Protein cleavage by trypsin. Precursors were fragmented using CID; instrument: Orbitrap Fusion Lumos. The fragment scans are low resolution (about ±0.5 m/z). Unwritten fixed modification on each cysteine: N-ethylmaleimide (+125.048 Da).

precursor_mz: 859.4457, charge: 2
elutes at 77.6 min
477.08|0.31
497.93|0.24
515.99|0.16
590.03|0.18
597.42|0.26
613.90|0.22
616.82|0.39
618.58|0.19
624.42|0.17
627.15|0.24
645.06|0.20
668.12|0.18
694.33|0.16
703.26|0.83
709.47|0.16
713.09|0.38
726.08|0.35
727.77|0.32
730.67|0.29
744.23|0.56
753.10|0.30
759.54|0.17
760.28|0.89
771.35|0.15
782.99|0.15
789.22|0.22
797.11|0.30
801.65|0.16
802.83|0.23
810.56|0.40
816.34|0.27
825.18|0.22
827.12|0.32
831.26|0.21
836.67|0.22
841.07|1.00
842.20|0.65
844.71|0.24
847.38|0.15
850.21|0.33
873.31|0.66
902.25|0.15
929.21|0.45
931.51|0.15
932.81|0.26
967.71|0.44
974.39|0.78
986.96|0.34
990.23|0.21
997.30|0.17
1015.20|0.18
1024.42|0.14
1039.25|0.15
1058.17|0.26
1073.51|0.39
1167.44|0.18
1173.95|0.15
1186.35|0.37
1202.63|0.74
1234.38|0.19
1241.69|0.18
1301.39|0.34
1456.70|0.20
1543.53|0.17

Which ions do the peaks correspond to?
477.08 -> y4; 590.03 -> y5; 703.26 -> y6; 816.34 -> y7; 873.31 -> y8; 974.39 -> y9; 1073.51 -> y10; 1202.63 -> y11; 759.54 -> y14^2; 515.99 -> b5; 645.06 -> b6; 744.23 -> b7; 902.25 -> b9; 627.15 -> b6-H2O; 997.30 -> b10-H2O; 850.21 -> prec-H2O^2

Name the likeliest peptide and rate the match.
EADTVEVTGILINSEK (0.99)